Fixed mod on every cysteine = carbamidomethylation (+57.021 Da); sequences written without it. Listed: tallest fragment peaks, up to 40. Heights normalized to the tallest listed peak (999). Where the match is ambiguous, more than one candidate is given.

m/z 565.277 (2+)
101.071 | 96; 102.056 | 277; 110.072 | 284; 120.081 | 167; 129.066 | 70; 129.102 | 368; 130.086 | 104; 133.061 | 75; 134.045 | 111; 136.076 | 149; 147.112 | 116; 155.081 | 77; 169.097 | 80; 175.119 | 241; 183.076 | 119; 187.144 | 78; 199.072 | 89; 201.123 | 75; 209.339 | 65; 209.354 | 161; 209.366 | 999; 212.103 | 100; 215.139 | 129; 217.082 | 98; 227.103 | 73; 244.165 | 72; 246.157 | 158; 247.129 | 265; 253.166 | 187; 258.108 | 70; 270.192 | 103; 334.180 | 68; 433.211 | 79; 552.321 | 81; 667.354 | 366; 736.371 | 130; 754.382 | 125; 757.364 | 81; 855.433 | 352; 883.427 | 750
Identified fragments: 134.045 [y1], 247.129 [y2], 270.192 [b2], 552.321 [b5], 667.354 [b6], 334.180 [b6++], 754.382 [b7], 883.427 [b8], 253.166 [b2-NH3], 736.371 [b7-H2O], 433.211 [b8-H2O++], 855.433 [a8], 102.056 [imm(E)]
Best match: IRAPNDSELD - very strong
Mods: none | Formula: C46H76N14O19 | Calculated mass: 1128.5411 Da | Bonds covered: 6 of 9 | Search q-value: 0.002 | Measured neutral mass: 1128.539 Da | Termini: one end was not made by the enzyme | Residues the ladder does not order: I1-R2, A3-N5

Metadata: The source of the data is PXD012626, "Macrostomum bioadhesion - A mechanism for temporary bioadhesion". Organism of origin: Macrostomum lignano. Recorded for this sample: strain: DV1. Proteins were cut into peptides with trypsin. MS2 spectra: HCD, acquired on Q Exactive.